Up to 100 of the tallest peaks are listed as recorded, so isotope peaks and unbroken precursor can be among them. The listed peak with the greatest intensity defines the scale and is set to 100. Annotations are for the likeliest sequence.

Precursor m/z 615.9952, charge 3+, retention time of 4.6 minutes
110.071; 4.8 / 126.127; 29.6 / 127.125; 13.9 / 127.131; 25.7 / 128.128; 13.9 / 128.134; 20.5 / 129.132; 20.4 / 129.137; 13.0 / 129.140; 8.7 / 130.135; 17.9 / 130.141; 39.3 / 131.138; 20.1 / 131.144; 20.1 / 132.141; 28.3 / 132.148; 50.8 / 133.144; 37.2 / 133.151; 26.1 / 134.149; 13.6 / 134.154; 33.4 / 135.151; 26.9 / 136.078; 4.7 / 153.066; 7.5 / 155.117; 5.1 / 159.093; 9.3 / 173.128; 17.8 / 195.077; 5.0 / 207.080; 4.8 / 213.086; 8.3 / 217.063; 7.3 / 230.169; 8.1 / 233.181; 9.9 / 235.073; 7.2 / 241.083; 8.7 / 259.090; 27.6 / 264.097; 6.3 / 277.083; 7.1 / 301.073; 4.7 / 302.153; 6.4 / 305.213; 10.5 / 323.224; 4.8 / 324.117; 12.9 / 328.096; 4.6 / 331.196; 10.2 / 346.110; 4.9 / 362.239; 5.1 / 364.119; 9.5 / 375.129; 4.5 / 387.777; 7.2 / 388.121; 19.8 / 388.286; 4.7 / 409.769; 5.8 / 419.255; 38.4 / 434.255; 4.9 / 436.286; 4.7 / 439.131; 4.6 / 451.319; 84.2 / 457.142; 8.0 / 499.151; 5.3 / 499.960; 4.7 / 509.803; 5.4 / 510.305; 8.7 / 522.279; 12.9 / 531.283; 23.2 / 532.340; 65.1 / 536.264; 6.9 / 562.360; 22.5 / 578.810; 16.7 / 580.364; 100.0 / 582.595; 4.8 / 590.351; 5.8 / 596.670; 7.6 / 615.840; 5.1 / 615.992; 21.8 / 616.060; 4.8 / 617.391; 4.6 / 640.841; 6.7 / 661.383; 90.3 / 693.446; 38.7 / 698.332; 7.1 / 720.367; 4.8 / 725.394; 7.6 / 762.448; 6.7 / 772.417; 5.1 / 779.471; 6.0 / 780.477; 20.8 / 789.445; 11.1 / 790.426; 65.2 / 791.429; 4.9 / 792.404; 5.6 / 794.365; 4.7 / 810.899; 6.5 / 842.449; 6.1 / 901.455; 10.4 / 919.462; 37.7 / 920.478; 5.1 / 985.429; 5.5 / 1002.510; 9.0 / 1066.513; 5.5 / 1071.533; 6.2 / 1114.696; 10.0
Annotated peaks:
m/z 451.319: y1 +K[+304.2071]
m/z 580.364: y2 +E
m/z 693.446: y3 +L
m/z 780.477: y4 +S
m/z 419.255: b1 +[+304.2071]-N
m/z 532.340: b2 +L
m/z 661.383: b3 +E
m/z 790.426: b4 +E
m/z 919.462: b5 +E
m/z 772.417: b4-H2O
m/z 901.455: b5-H2O
m/z 1002.510: b6-CH4SO
m/z 615.992: precursor 3+
m/z 207.080: int M[+15.9949]S-CO
m/z 217.063: int M[+15.9949]S-H2O
m/z 235.073: int M[+15.9949]S
m/z 241.083: int EE-H2O
m/z 259.090: int EE
m/z 277.083: int EM[+15.9949]
m/z 364.119: int EM[+15.9949]S
m/z 305.213: whole tag
m/z 126.127: tag reporter
m/z 127.125: tag reporter
m/z 127.131: tag reporter
m/z 128.128: tag reporter
m/z 128.134: tag reporter
m/z 129.132: tag reporter
m/z 129.137: tag reporter
m/z 129.140: tag reporter
m/z 130.135: tag reporter
m/z 130.141: tag reporter
m/z 131.138: tag reporter
m/z 131.144: tag reporter
m/z 132.141: tag reporter
m/z 132.148: tag reporter
m/z 133.144: tag reporter
m/z 133.151: tag reporter
m/z 134.149: tag reporter
m/z 134.154: tag reporter
m/z 135.151: tag reporter
m/z 791.429: b4 isotope
Candidate: [+304.2071]-NLEEEM[+15.9949]SLEK[+304.2071]
ID confidence: very strong
Alternative assignments: none
Modifications: a TMTpro tag on the N-terminus, oxidation on M6 and a TMTpro tag on K10 | Molecular formula: C66[13C]14H134N14[15N]4O28S | Backbone bonds with an ion: 9 of 9 | Residues whose order the peaks leave open: none

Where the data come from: Source species: Homo sapiens. Protease: trypsin. The peptide ions were fragmented by HCD; the mass spectrometer was Orbitrap Astral.